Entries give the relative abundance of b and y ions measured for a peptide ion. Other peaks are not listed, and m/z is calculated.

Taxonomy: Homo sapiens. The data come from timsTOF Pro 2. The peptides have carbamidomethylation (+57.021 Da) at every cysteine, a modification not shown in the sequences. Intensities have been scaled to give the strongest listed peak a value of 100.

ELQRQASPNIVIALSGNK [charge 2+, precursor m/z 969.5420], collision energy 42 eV
| 405.2092 | 66 | y4;
| 527.2936 | 50 | b4;
| 589.3304 | 100 | y6;
| 702.4145 | 66 | y7;
| 726.3893 | 48 | b6;
| 813.4213 | 60 | b7;
| 1125.6626 | 57 | y11

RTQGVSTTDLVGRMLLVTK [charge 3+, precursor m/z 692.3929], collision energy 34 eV
| 248.1605 | 71 | y2;
| 347.2289 | 15 | y3;
| 443.2361 | 41 | b4;
| 460.3130 | 44 | y4;
| 508.8179 | 38 | y9^2+;
| 530.2751 | 48 | b10^2+;
| 542.3045 | 37 | b5;
| 565.3599 | 62 | y10^2+;
| 573.3970 | 41 | y5;
| 629.3365 | 47 | b6;
| 686.3706 | 55 | b13^2+;
| 704.4375 | 11 | y6;
| 723.9211 | 55 | y13^2+;
| 751.8908 | 100 | b14^2+;
| 808.4329 | 50 | b15^2+;
| 831.4319 | 32 | b8;
| 864.9749 | 61 | b16^2+;
| 914.5091 | 76 | b17^2+;
| 917.5601 | 32 | y8;
| 946.4589 | 62 | b9;
| 960.0352 | 64 | y18^2+;
| 965.0330 | 76 | b18^2+;
| 1016.6285 | 25 | y9;
| 1059.5430 | 31 | b10;
| 1129.7125 | 36 | y10

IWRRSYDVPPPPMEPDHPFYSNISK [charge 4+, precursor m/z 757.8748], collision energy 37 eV
| 234.1448 | 24 | y2;
| 461.2718 | 6 | y4;
| 478.2478 | 34 | y8^2+;
| 489.2512 | 40 | b7^2+;
| 538.7855 | 100 | b8^2+;
| 548.3038 | 20 | y5;
| 587.3118 | 6 | b9^2+;
| 635.8382 | 68 | b10^2+;
| 652.8171 | 22 | y11^2+;
| 684.3646 | 46 | b11^2+;
| 711.3672 | 23 | y6;
| 798.4112 | 56 | b13^2+;
| 858.4356 | 16 | y7;
| 862.9325 | 28 | b14^2+;
| 928.4378 | 26 | y16^2+;
| 955.4883 | 43 | y8;
| 968.9724 | 41 | b16^2+;
| 976.9642 | 17 | y17^2+;
| 977.4952 | 25 | b7;
| 1026.4984 | 30 | y18^2+;
| 1037.5018 | 27 | b17^2+;
| 1092.5472 | 25 | y9;
| 1173.6163 | 6 | b9

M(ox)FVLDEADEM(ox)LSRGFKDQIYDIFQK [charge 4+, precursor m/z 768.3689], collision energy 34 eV
| 295.1111 | 65 | b2;
| 394.1795 | 100 | b3;
| 507.2636 | 77 | b4;
| 535.3239 | 69 | y4;
| 650.3508 | 57 | y5;
| 751.3331 | 47 | b6;
| 751.3879 | 75 | y12^2+;
| 813.4141 | 54 | y6;
| 822.3702 | 58 | b7;
| 829.4385 | 71 | y13^2+;
| 951.4423 | 45 | b16^2+;
| 1003.0142 | 75 | y16^2+;
| 1054.5568 | 64 | y8;
| 1067.5355 | 65 | y17^2+;
| 1125.0490 | 47 | y18^2+;
| 1169.5837 | 51 | y9

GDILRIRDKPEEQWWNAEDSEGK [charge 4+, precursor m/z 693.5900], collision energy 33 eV
| 204.1343 | 43 | y2;
| 420.2089 | 41 | y4;
| 535.2358 | 33 | y5;
| 611.2622 | 51 | y10^2+;
| 664.2784 | 68 | y6;
| 711.8886 | 47 | b12^2+;
| 735.3156 | 63 | y7;
| 775.9179 | 72 | b13^2+;
| 849.3585 | 66 | y8;
| 868.9576 | 58 | b14^2+;
| 939.5370 | 41 | b8;
| 961.9972 | 100 | b15^2+;
| 1019.0187 | 56 | b16^2+;
| 1035.4377 | 67 | y9;
| 1221.5171 | 26 | y10

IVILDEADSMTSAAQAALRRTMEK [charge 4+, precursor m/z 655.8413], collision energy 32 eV
| 326.2438 | 52 | b3;
| 439.3279 | 37 | b4;
| 467.2686 | 43 | y7^2+;
| 602.3350 | 54 | y10^2+;
| 637.8535 | 23 | y11^2+;
| 673.3721 | 47 | y12^2+;
| 683.3974 | 14 | b6;
| 716.8881 | 37 | y13^2+;
| 754.4345 | 35 | b7;
| 767.4119 | 99 | y14^2+;
| 832.9322 | 23 | y15^2+;
| 869.4615 | 33 | b8;
| 876.4482 | 27 | y16^2+;
| 933.9617 | 51 | y17^2+;
| 956.4935 | 27 | b9;
| 969.4802 | 100 | y18^2+;
| 1034.0015 | 39 | y19^2+;
| 1091.5150 | 50 | y20^2+;
| 1148.0570 | 28 | y21^2+;
| 1204.5990 | 48 | y22^2+

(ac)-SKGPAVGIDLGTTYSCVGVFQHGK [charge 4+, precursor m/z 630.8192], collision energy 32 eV
| 258.1448 | 35 | b2;
| 341.1932 | 32 | y3;
| 483.2562 | 38 | b5;
| 559.7742 | 100 | y10^2+;
| 569.8088 | 32 | b12^2+;
| 582.3246 | 39 | b6;
| 616.3202 | 51 | y5;
| 639.3461 | 40 | b7;
| 641.3058 | 54 | y11^2+;
| 691.8297 | 62 | y12^2+;
| 715.3886 | 23 | y6;
| 742.3536 | 54 | y13^2+;
| 745.3803 | 43 | b15^2+;
| 752.4301 | 58 | b8;
| 770.8643 | 38 | y14^2+;
| 772.4100 | 42 | y7;
| 867.4570 | 81 | b9;
| 871.4785 | 18 | y8;
| 884.9198 | 45 | y16^2+;
| 980.5411 | 18 | b10;
| 1019.5068 | 20 | y19^2+;
| 1031.5092 | 33 | y9;
| 1037.5626 | 19 | b11;
| 1118.5411 | 33 | y10;
| 1281.6045 | 17 | y11;
| 1382.6521 | 27 | y12

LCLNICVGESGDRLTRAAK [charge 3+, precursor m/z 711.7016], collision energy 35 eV
| 274.1220 | 40 | b2;
| 387.2061 | 23 | b3;
| 408.2641 | 20 | y7^2+;
| 501.2490 | 34 | b4;
| 537.8044 | 33 | y10^2+;
| 602.3256 | 24 | y11^2+;
| 614.3331 | 17 | b5;
| 630.8364 | 32 | y12^2+;
| 680.3706 | 24 | y13^2+;
| 760.3859 | 100 | y14^2+;
| 774.3637 | 8 | b6;
| 815.5210 | 8 | y7;
| 816.9279 | 45 | y15^2+;
| 873.4321 | 9 | b7;
| 873.9494 | 55 | y16^2+;
| 930.4915 | 83 | y17^2+;
| 993.9960 | 19 | b18^2+;
| 1010.5068 | 60 | y18^2+;
| 1146.5282 | 15 | b10;
| 1474.6777 | 2 | b13

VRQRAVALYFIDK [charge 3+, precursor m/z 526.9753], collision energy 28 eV
| 262.1397 | 37 | y2;
| 270.6719 | 37 | b4^2+;
| 375.2238 | 23 | y3;
| 391.2432 | 56 | b7^2+;
| 447.7852 | 51 | b8^2+;
| 522.2922 | 18 | y4;
| 529.3169 | 100 | b9^2+;
| 602.8511 | 39 | b10^2+;
| 659.3931 | 64 | b11^2+;
| 662.3746 | 14 | y11^2+;
| 685.3555 | 21 | y5;
| 716.9066 | 69 | b12^2+;
| 781.4791 | 15 | b7;
| 798.4396 | 13 | y6;
| 869.4767 | 13 | y7;
| 894.5632 | 17 | b8;
| 1039.5823 | 17 | y9;
| 1057.6265 | 12 | b9;
| 1204.6949 | 3 | b10

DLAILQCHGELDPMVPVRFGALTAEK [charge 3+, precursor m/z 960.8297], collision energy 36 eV
| 300.1554 | 67 | b3;
| 413.2395 | 62 | b4;
| 526.3235 | 54 | b5;
| 594.8404 | 50 | y11^2+;
| 758.4213 | 63 | y14^2+;
| 836.4512 | 47 | y8;
| 895.4342 | 100 | b16^2+;
| 965.5088 | 27 | y18^2+;
| 1034.0382 | 34 | y19^2+;
| 1114.0536 | 50 | y20^2+;
| 1178.0829 | 43 | y21^2+;
| 1365.6467 | 33 | b12;
| 1367.6882 | 42 | b25^2+

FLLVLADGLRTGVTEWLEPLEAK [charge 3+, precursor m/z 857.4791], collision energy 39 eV
| 261.1598 | 80 | b2;
| 374.2438 | 84 | b3;
| 473.3122 | 94 | b4;
| 493.2713 | 55 | y8^2+;
| 557.3293 | 66 | y5;
| 586.3963 | 41 | b5;
| 628.8717 | 65 | b12^2+;
| 657.4334 | 89 | b6;
| 686.3614 | 94 | y12^2+;
| 686.3719 | 6 | y6;
| 799.4560 | 85 | y7;
| 871.4778 | 55 | y15^2+;
| 886.4907 | 14 | b16^2+;
| 899.9885 | 66 | y16^2+;
| 942.5659 | 14 | b9;
| 957.5020 | 100 | y17^2+;
| 985.5353 | 18 | y8;
| 993.0206 | 37 | y18^2+;
| 1007.5540 | 56 | b18^2+;
| 1049.5626 | 82 | y19^2+;
| 1099.0968 | 96 | y20^2+;
| 1114.5779 | 26 | y9;
| 1155.6388 | 70 | y21^2+;
| 1212.1809 | 38 | y22^2+;
| 1212.6624 | 63 | b22^2+;
| 1215.6256 | 38 | y10;
| 1256.7361 | 53 | b12;
| 1355.8046 | 30 | b13;
| 1585.8948 | 38 | b15

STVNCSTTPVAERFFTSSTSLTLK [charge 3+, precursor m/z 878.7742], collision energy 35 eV
| 402.1983 | 34 | b4;
| 562.2290 | 54 | b5;
| 758.9039 | 55 | y13^2+;
| 794.4225 | 34 | y14^2+;
| 849.4012 | 39 | b15^2+;
| 851.3564 | 47 | b8;
| 892.4831 | 46 | y16^2+;
| 937.5201 | 36 | y9;
| 943.0069 | 91 | y17^2+;
| 943.4411 | 55 | b17^2+;
| 993.5308 | 100 | y18^2+;
| 1037.0468 | 47 | y19^2+;
| 1084.5885 | 42 | y10;
| 1117.0621 | 44 | y20^2+;
| 1174.0836 | 57 | y21^2+;
| 1223.6178 | 38 | y22^2+;
| 1231.6569 | 39 | y11;
| 1247.5573 | 18 | b12